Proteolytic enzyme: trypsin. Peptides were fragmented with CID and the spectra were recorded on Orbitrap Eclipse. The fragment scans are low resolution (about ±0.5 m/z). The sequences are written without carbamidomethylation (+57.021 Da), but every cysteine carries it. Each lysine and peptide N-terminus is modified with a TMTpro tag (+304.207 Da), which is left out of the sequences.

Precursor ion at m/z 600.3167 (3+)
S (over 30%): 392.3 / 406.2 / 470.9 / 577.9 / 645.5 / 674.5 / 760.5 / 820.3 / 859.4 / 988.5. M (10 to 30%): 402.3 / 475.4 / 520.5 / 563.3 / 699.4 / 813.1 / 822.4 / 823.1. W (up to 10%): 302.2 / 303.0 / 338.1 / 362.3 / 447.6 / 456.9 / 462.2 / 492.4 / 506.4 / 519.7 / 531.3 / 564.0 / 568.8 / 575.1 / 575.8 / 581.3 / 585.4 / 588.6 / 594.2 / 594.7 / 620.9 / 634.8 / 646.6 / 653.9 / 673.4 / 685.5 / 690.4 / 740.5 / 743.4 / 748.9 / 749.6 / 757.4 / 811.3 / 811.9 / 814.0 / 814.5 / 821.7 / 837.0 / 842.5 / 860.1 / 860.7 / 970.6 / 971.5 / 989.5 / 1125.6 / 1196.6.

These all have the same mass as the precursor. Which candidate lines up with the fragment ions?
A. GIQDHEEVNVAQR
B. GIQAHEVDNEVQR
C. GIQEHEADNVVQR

Chosen: B (GIQAHEVDNEVQR).

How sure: 99%
Fragment assignments:
362.3 b1
402.3 y3
406.2 b5^2
470.9 b6^2
475.4 b2
520.5 b7^2
531.3 y4
563.3 y9^2
577.9 b8^2
585.4 b3-H2O
645.5 y5
646.6 y5 iso1
674.5 b4
699.4 b10^2
748.9 b11^2
760.5 y6
813.1 b12^2
859.4 y7
988.5 y8
989.5 y8 iso1
1125.6 y9
1196.6 y10